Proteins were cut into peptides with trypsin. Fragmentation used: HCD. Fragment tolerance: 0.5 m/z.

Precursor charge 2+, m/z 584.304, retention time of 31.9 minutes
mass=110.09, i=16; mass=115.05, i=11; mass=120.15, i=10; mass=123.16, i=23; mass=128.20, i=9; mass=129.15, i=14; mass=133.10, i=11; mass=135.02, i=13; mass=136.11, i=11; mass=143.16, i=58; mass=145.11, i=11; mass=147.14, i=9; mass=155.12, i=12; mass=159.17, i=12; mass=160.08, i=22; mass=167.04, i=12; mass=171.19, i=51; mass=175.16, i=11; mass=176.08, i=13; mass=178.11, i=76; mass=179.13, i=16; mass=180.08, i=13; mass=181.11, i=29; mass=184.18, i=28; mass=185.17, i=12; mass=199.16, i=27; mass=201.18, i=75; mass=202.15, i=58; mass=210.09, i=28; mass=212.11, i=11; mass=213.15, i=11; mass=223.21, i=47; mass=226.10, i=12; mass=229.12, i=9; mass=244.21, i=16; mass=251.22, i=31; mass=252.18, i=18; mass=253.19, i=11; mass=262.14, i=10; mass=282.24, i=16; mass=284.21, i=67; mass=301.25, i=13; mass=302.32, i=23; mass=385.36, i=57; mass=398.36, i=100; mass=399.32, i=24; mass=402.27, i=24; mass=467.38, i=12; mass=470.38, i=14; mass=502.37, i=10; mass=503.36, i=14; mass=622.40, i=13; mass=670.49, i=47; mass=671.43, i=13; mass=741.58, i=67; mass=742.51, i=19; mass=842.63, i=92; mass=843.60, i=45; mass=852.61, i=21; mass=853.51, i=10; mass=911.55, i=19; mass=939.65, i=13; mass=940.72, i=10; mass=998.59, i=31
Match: DLPTASGQPGPK 0.99
Chemical formula: C50H82N14O18; Intensity explained: 34%; Backbone bonds with an ion: 8 of 11; Specificity: one end was not made by the enzyme; Residues whose order the peaks leave open: D1-L2, S6-Q8
Marked peaks:
mass=110.09, i=16, assignment=?; mass=115.05, i=11, assignment=?; mass=120.15, i=10, assignment=?; mass=123.16, i=23, assignment=?; mass=128.20, i=9, assignment=?; mass=129.15, i=14, assignment=y1-H2O; mass=133.10, i=11, assignment=?; mass=135.02, i=13, assignment=?; mass=136.11, i=11, assignment=?; mass=143.16, i=58, assignment=?; mass=145.11, i=11, assignment=?; mass=147.14, i=9, assignment=y1; mass=155.12, i=12, assignment=?; mass=159.17, i=12, assignment=?; mass=160.08, i=22, assignment=?; mass=167.04, i=12, assignment=?; mass=171.19, i=51, assignment=?; mass=175.16, i=11, assignment=?; mass=176.08, i=13, assignment=?; mass=178.11, i=76, assignment=?; mass=179.13, i=16, assignment=?; mass=180.08, i=13, assignment=?; mass=181.11, i=29, assignment=?; mass=184.18, i=28, assignment=?; mass=185.17, i=12, assignment=?; mass=199.16, i=27, assignment=?; mass=201.18, i=75, assignment=a2; mass=202.15, i=58, assignment=?; mass=210.09, i=28, assignment=?; mass=212.11, i=11, assignment=?; mass=213.15, i=11, assignment=?; mass=223.21, i=47, assignment=?; mass=226.10, i=12, assignment=?; mass=229.12, i=9, assignment=b2; mass=244.21, i=16, assignment=y2; mass=251.22, i=31, assignment=?; mass=252.18, i=18, assignment=?; mass=253.19, i=11, assignment=?; mass=262.14, i=10, assignment=?; mass=282.24, i=16, assignment=?; mass=284.21, i=67, assignment=?; mass=301.25, i=13, assignment=y3; mass=302.32, i=23, assignment=?; mass=385.36, i=57, assignment=?; mass=398.36, i=100, assignment=y4; mass=399.32, i=24, assignment=?; mass=402.27, i=24, assignment=?; mass=467.38, i=12, assignment=?; mass=470.38, i=14, assignment=a5 or y10^2; mass=502.37, i=10, assignment=?; mass=503.36, i=14, assignment=?; mass=622.40, i=13, assignment=?; mass=670.49, i=47, assignment=y7; mass=671.43, i=13, assignment=y7 13C; mass=741.58, i=67, assignment=y8; mass=742.51, i=19, assignment=y8 13C; mass=842.63, i=92, assignment=y9; mass=843.60, i=45, assignment=y9 13C; mass=852.61, i=21, assignment=?; mass=853.51, i=10, assignment=?; mass=911.55, i=19, assignment=?; mass=939.65, i=13, assignment=y10; mass=940.72, i=10, assignment=y10 13C; mass=998.59, i=31, assignment=?